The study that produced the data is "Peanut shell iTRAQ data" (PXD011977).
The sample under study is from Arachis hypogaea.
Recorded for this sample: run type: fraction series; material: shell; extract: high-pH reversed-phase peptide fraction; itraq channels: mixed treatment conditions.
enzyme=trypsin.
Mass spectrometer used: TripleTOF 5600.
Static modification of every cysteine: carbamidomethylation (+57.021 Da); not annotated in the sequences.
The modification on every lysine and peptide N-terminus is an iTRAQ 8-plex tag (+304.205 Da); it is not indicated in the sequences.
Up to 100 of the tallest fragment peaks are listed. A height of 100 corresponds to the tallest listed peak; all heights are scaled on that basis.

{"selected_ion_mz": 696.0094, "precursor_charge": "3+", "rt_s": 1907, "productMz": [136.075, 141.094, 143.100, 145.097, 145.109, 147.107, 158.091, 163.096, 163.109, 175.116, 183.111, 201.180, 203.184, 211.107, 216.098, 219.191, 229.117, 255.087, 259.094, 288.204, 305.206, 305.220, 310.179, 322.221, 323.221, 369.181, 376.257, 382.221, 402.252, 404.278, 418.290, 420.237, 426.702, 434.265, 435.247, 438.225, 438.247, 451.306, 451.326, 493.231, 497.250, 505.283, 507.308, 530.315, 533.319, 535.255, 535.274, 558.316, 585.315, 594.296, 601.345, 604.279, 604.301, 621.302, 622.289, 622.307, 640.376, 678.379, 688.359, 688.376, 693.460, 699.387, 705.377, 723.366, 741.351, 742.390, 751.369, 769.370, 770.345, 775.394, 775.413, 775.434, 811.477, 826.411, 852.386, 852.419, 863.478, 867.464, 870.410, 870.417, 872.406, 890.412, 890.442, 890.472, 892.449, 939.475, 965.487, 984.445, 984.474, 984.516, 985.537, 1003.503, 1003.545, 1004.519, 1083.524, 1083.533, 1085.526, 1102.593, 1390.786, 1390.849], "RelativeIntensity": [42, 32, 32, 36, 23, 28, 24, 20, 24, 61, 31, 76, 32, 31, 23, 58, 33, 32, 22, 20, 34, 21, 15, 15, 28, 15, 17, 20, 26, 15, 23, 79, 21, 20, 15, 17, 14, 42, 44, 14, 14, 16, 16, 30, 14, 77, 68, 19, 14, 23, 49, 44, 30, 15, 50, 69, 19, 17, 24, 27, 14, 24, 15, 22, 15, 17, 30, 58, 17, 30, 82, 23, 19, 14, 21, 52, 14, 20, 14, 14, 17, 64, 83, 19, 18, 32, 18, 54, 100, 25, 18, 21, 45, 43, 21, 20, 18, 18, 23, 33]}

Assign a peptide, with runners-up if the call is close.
{"DDSFTNVLDSSAQNLR": "very high"}

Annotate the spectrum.
- y1, 175.116
- y2, 288.204
- y3, 402.252
- y5, 601.345
- y6, 688.376
- y7, 775.413
- y8, 890.442
- y9, 1003.503
- y10, 1102.593
- b1, 420.237
- b2, 535.274
- b3, 622.307
- b4, 769.370
- b5, 870.417
- b6, 984.445
- b7, 1083.524
- y1-17, 158.091
- y8-18, 872.406
- b3-18, 604.279
- b4-18, 751.369
- b5-18, 852.419
- a3, 594.296